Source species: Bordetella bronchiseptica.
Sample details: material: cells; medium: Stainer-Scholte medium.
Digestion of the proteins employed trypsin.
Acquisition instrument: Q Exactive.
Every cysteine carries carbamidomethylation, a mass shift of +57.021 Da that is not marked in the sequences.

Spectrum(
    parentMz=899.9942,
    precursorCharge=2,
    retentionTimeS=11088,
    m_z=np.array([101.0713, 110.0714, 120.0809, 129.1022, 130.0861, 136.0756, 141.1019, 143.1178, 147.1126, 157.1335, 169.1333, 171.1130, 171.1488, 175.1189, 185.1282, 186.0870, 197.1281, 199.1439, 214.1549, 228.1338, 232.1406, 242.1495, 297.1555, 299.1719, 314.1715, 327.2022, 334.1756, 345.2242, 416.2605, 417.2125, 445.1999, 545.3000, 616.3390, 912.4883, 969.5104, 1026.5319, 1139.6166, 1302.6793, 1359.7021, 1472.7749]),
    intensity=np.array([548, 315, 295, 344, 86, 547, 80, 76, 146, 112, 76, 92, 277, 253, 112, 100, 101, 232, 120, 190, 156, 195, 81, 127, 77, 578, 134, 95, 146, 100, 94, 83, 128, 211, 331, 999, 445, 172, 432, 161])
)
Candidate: VVQLGYLGGPAQAEALGR
Certainty: high, 99%
Also possible: none
PTMs: none
Molecular formula: C80H131N23O24
Calculated monoisotopic mass: 1797.9737 Da
Share of listed intensity explained: 80%
Bonds covered: 14 of 17
From protein: Pyridoxine/pyridoxal/pyridoxamine kinase (pdxK, Q7WII1)
Species: Bordetella bronchiseptica
Explained peaks: 1026.5319 = y(11), 327.2022 = b(3), 101.0713 = Imm-Q, 136.0756 = Imm-Y, 1139.6166 = y(12), 1359.7021 = y(14), 969.5104 = y(10), 171.1488 = a(2), 175.1189 = y(1), 199.1439 = b(2), 912.4883 = y(9), 242.1495 = int QL, 228.1338 = int VQ, 1302.6793 = y(13), 1472.7749 = y(15), 232.1406 = y(2), 416.2605 = y(4), 334.1756 = int LGY, 616.3390 = y(6), 299.1719 = int QLG, 214.1549 = int QL-CO, 185.1282 = int AL, 157.1335 = int AL-CO, 345.2242 = y(3), 171.1130 = int LG, 545.3000 = y(5), 297.1555 = int PAQ, 314.1715 = int EAL, 143.1178 = int LG-CO